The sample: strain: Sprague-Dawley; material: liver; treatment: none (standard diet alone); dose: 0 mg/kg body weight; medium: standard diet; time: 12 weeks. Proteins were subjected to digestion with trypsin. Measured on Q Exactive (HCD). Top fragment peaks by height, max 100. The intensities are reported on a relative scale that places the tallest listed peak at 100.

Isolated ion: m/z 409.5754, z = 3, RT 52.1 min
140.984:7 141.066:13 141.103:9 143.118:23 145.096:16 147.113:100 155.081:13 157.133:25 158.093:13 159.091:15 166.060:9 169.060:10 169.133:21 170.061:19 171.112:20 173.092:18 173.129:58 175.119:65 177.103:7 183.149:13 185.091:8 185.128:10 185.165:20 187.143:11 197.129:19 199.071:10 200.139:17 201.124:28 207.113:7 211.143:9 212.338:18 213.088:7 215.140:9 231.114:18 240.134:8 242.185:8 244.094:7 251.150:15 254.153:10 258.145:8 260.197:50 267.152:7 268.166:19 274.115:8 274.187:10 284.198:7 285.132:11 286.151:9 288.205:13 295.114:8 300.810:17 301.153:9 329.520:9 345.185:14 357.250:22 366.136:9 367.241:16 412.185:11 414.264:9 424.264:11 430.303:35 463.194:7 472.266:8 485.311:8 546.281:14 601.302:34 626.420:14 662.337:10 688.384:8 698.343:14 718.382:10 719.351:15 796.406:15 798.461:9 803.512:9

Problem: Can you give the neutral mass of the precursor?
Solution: Multiplying (m/z − 1.00728) by 3 gives a neutral mass of 1225.704 Da.

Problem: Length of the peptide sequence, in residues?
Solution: Length: 12 residues.

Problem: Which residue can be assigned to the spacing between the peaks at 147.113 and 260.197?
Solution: The gap amounts to 113.084; the matching residue is leucine or isoleucine (L/I) at residue mass 113.084.

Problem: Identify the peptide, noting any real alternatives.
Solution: ATQKGDPVAVLK (0.99)

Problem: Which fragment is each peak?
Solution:
145.096  a2
147.113  y1
155.081  b2-H2O
173.092  b2
242.185  y2-H2O
260.197  y2
268.166  internal PVA
284.198  internal AVL
301.153  b3
430.303  y4
601.302  b6
626.420  y6
698.343  b7
798.461  y8

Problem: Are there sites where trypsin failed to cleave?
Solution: 1, on the C-terminal side of K4.

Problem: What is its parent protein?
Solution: Ribosome-binding protein 1 (Rrbp1, F1M853), residues 738 to 749.

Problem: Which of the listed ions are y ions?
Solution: y1, y2, y4, y6 and y8.